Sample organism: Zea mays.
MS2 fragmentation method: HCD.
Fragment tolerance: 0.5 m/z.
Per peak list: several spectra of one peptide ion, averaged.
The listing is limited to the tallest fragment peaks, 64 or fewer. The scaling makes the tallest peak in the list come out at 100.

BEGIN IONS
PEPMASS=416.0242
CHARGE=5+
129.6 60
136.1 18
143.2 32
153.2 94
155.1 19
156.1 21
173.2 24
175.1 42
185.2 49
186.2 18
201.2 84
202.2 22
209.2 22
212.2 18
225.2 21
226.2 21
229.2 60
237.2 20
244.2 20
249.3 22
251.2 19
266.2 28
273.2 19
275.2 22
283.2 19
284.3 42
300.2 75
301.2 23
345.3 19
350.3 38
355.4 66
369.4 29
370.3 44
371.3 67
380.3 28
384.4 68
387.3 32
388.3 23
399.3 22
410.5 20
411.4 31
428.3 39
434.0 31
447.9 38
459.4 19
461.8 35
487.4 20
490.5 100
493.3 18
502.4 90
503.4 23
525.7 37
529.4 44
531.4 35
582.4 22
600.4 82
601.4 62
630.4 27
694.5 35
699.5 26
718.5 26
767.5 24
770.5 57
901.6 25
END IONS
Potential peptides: {"LVHHLHANGVPMAVATGSHK": "99%"}
Modified residues: none
Fragment matches:
a2	185.2
b4++	244.2
y2-H2O	266.2
y2	284.3
b3	350.3
b6++	369.4
y3	371.3
y4	428.3
a4	459.4
b8++	461.8
b4	487.4
b9++	490.5
y15+++ or b14+++	493.3
y5	529.4
y6-H2O or b5-H2O	582.4
y6 or b5	600.4
y7	699.5
y8	770.5
y9	901.6